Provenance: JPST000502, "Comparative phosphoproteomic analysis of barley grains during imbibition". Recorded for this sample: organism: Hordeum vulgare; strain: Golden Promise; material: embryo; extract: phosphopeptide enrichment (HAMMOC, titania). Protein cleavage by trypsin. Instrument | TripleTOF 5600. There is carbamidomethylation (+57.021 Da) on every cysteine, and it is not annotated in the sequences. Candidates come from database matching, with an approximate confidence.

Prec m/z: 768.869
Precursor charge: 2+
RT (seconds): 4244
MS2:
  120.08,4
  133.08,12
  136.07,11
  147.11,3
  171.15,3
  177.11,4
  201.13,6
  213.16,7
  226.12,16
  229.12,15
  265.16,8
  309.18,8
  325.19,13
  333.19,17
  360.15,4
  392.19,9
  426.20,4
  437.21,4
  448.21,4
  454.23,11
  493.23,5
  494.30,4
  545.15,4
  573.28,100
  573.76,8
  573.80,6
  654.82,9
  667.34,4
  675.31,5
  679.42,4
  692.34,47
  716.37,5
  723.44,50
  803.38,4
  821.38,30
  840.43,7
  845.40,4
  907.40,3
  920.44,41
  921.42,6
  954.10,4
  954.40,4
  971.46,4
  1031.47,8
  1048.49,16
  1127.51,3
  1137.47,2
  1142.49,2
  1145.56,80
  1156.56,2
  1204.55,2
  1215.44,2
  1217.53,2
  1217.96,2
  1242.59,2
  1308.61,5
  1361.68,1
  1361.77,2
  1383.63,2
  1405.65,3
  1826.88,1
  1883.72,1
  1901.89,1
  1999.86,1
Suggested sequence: DLYPQVEPFDTGR, 0.99
Elemental formula: C69H101N17O23 | Monoisotopic mass: 1535.7256 Da | Intensity explained: 65% | Backbone bonds with an ion: 7 of 12 | Residues the ladder does not order: D1-L2, P8-D10, T11-R13
Annotation: F immonium at 120.08, Y immonium at 136.07, a(2) at 201.13, b(2) at 229.12, internal-PQV at 325.19, y(3) at 333.19, b(3) at 392.19, y(10) 2+ at 573.28, y(11) 2+ at 654.82, y(6)-NH3 at 675.31, y(6) at 692.34, b(6) at 716.37, y(7)-H2O at 803.38, y(7) at 821.38, b(7) at 845.40, y(8) at 920.44, y(9)-NH3 at 1031.47, y(9) at 1048.49, y(10) at 1145.56, b(10) at 1204.55, y(11) at 1308.61